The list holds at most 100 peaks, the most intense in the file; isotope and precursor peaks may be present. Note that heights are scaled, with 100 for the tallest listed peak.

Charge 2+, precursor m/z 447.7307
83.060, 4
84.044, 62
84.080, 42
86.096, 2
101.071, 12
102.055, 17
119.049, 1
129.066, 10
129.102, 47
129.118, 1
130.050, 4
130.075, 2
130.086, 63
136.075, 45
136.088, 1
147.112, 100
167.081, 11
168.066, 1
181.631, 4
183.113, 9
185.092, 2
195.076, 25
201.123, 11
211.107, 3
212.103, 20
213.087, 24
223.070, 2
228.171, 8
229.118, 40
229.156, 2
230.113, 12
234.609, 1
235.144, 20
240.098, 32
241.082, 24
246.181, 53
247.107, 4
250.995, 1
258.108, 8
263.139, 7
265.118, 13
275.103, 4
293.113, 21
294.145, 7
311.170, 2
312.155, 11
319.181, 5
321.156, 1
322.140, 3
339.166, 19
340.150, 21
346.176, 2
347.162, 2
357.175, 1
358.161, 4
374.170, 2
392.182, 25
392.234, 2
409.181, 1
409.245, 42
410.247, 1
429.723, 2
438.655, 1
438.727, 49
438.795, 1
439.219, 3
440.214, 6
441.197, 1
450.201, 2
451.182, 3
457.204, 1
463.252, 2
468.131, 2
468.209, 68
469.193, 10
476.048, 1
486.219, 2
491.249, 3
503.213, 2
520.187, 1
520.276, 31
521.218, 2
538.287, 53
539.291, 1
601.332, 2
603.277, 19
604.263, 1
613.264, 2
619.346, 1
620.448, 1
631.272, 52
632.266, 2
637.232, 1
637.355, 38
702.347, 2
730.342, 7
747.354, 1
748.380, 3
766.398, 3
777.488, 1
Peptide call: QEVEYVK, probability 0.99
Chemical formula: C40H63N9O14
Precursor error: -2.9 ppm
Matched intensity: 83%
Bond coverage: 6 of 6
Neutral mass: 893.447 Da
Residues the ladder does not order: none
Annotation:
y1: 147.112
y2: 246.181
y3: 409.245
y4: 538.287
y5: 637.355
y5 2+: 319.181
y6: 766.398
b2: 258.108
b3: 357.175
b4: 486.219
y1-H2O: 129.102
y1-NH3: 130.086
y2-H2O: 228.171
y2-NH3: 229.156
y4-H2O: 520.276
y5-H2O: 619.346
y6-H2O: 748.380
b2-H2O: 240.098
b2-NH3: 241.082
b3-H2O: 339.166
b3-NH3: 340.150
b4-H2O: 468.209
b4-NH3: 469.193
b5-H2O: 631.272
b6-H2O: 730.342
a1: 101.071
a2: 230.113
prec-H2O 2+: 438.727
prec-NH3 2+: 439.219
EV-CO internal: 201.123
EV-H2O internal: 211.107
EV internal: 229.118
YV-CO internal: 235.144
YV internal: 263.139
EY-CO internal: 265.118
EY-H2O internal: 275.103
EY internal: 293.113
EVE internal: 358.161
VEY-H2O internal: 374.170
VEY internal: 392.182
VEYV internal: 491.249
imm(E-H2O): 84.044
imm(K-NH3): 84.080
imm(E): 102.055
imm(Y): 136.075
y3 iso1: 410.247
y4 iso1: 539.291

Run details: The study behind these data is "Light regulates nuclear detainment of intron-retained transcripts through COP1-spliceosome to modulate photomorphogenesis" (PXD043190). Organism of origin: Arabidopsis thaliana. Experimental condition: genotype: DCS2 overexpression (YFP tag); treatment: immunoprecipitation bait DCS2 (YFP tag). Protease used: trypsin. Instrument = Orbitrap Fusion; fragmentation = HCD.